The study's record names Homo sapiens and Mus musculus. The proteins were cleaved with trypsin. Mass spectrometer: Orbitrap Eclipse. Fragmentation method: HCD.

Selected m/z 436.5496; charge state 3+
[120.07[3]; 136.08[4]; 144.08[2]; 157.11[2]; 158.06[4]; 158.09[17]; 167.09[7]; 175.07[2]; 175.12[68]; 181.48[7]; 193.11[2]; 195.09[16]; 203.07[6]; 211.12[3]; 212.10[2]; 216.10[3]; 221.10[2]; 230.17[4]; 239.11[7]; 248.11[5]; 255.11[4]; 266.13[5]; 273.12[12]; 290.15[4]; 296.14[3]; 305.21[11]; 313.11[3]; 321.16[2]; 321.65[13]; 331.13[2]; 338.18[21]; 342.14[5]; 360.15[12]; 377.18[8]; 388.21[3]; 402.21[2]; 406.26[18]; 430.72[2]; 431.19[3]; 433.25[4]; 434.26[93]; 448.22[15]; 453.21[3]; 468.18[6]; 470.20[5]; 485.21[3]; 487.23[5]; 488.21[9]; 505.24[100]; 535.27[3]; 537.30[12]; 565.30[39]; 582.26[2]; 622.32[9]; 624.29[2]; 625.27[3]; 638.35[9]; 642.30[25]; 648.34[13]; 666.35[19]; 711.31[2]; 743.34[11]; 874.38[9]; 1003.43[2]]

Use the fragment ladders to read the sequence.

Precursor record: m/z 436.5496 | charge 3+ | neutral mass 1306.627 Da.

y fragments, read from the C-terminus, starting with one water and one proton (19.018):
y1 175.12: +156.10 = R
y2 290.15: +115.03 = D
y3 377.18: +87.03 = S
y4 448.22: +71.04 = A
y5 505.24: +57.02 = G
y6 642.30: +137.06 = H
y7 743.34: +101.04 = T
y8 874.38: +131.04 = M
The gap from the last y ion to the whole peptide (MH+) is 433.25, which corresponds to E with the terminal +304.21

Reading from the N-terminal end, the b series starts at a proton (1.007):
b1 434.26: +433.25 = E with the terminal +304.21
b2 565.30: +131.04 = M
b3 666.35: +101.05 = T

Sequence matched: [+304.2071]-EMTHGASDR (theoretical mass 1306.626 Da).

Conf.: 0.99
Peak labels: y5 (505.24), b1 (434.26), y1 (175.12), b2 (565.30), y6 (642.30), b3 (666.35), a1 (406.26), y1-NH3 (158.09), int. HG (195.09), y4 (448.22), y6(2+) (321.65), b3-H2O (648.34), y2-NH3 (273.12), a2 (537.30), y3-NH3 (360.15), y7 (743.34), whole tag (305.21), y8 (874.38), y5-NH3 (488.21), a3 (638.35), y3 (377.18), int. TH (239.11), int. HG-CO (167.09), int. SD (203.07), y5-H2O (487.23), int. HGA (266.13), y2 (290.15), y6-NH3 (625.27), y4-NH3(2+) (216.10), y4-NH3 (431.19), int. TH-CO (211.12), int. THG (296.14), int. SD-CO (175.07), int. TH-H2O (221.10), y6-H2O (624.29), b5(2+) (430.72), b4(2+) (402.21), int. GASD (331.13), y1-H2O (157.11)